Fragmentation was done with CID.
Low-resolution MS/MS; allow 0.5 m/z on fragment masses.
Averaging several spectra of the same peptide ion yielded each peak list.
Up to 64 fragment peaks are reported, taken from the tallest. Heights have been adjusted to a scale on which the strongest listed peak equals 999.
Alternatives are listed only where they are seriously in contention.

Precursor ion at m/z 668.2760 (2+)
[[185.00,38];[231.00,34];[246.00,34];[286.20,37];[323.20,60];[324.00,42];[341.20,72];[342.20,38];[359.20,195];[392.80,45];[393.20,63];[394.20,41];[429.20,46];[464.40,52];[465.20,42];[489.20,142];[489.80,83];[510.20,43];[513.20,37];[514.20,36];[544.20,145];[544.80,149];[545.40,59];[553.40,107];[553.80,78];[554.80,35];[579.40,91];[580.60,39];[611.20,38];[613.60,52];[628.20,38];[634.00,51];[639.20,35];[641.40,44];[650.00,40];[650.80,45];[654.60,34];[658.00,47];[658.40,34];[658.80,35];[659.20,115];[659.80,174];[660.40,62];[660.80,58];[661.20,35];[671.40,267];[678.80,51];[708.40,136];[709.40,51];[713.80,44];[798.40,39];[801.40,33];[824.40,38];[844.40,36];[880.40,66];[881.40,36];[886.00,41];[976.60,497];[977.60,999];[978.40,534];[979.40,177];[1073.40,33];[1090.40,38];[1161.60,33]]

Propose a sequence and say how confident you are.
DDQPGDEDAFAR - 0.99

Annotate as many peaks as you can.
b3-H2O (341.20), b3 (359.20), y3 (393.20), y4 (464.40), y9++ (489.20), b5 (513.20), y10++ (553.40), y5 (579.40), y5 iso1 (580.60), b6 (628.20), precursor-H2O++ (659.20), y6 (708.40), y6 iso1 (709.40), a8 (844.40), y8 (880.40), y8 iso1 (881.40), y9 (977.60), y9 iso1 (978.40), b10-NH3 (1073.40), b10 (1090.40), b11 (1161.60)

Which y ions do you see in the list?
y3, y4, y5, y6, y8, y9 and y10.